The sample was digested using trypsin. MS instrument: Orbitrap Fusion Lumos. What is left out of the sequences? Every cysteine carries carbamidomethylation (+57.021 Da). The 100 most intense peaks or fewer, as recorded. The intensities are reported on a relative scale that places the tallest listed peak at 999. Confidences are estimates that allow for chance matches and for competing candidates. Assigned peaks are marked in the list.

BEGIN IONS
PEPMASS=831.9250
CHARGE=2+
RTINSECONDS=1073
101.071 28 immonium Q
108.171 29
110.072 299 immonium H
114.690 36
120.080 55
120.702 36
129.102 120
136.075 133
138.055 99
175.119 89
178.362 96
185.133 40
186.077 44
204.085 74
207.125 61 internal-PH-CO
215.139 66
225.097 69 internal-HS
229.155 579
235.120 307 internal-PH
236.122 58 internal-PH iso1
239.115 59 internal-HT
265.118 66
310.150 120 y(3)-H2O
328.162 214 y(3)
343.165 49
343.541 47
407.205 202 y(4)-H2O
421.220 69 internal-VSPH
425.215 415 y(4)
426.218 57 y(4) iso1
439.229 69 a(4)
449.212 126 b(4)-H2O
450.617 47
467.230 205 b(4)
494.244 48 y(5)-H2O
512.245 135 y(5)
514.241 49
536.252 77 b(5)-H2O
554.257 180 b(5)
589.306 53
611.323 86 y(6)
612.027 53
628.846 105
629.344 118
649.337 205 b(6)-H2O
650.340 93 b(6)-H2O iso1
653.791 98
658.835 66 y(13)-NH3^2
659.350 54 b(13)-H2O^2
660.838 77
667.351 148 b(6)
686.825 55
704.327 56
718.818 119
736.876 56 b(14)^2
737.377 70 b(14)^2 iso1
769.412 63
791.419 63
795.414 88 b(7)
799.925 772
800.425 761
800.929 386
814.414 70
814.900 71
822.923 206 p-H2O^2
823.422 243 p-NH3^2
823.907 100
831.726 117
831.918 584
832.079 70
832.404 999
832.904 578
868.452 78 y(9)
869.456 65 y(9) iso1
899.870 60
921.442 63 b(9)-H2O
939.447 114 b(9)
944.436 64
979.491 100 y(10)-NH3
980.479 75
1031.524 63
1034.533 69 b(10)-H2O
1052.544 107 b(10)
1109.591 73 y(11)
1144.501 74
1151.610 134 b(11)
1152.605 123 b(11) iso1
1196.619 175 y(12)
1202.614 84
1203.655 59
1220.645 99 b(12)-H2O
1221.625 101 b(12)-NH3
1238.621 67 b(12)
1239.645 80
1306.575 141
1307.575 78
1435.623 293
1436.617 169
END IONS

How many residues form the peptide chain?
Its length is 16 residues.

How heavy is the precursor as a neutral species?
It is 1661.835 Da, since (m/z − 1.00728) × 2 gives that value.

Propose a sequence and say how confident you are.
{"ESIHSIQGSIVSPHTA": "very high, 99%"}

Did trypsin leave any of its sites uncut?
Missed sites: 0.

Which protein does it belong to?
Cilia- and flagella-associated protein 276 (CFAP276, Q5T5A4), residues 137 to 152.

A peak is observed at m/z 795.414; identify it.
The m/z 795.414 peak is b(7), meaning the first 7 residues (ESIHSIQ), charge 1+.